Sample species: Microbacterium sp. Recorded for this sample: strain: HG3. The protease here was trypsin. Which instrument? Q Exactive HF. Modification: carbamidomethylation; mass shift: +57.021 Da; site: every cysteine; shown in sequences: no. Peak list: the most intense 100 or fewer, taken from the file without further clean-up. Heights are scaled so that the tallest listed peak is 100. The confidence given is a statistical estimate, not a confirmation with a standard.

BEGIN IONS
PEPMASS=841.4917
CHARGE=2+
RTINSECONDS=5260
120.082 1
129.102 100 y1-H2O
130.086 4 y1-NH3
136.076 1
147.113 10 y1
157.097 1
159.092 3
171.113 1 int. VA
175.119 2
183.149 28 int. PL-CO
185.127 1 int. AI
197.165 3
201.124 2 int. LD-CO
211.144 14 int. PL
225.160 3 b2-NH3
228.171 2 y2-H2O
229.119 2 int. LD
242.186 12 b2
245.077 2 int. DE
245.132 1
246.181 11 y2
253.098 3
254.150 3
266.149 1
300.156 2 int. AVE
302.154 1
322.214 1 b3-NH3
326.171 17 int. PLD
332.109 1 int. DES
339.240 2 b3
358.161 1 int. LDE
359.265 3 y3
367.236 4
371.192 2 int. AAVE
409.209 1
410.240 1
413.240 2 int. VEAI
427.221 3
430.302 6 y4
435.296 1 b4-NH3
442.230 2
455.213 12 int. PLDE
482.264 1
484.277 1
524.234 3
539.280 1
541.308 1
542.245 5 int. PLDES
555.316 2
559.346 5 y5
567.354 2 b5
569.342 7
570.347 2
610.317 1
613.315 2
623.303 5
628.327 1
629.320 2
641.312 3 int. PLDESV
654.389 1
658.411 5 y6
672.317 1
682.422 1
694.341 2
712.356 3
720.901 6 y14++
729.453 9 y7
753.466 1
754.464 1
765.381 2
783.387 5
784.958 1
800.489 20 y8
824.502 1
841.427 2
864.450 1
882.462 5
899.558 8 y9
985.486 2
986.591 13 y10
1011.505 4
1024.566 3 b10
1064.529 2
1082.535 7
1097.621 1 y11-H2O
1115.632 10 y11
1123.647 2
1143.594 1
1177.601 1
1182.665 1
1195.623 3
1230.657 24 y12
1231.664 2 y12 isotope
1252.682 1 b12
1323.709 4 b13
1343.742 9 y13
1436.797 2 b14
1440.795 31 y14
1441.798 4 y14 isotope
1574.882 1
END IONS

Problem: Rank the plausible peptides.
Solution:
- LKPLDESVAAVEAIVK: very high

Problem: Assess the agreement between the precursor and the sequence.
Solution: Error +1.6 ppm vs. calculated m/z 841.4904.

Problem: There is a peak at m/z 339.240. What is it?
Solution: The peak at m/z 339.240 is assigned to b3, which represents the first 3 residues (LKP), charge 1+.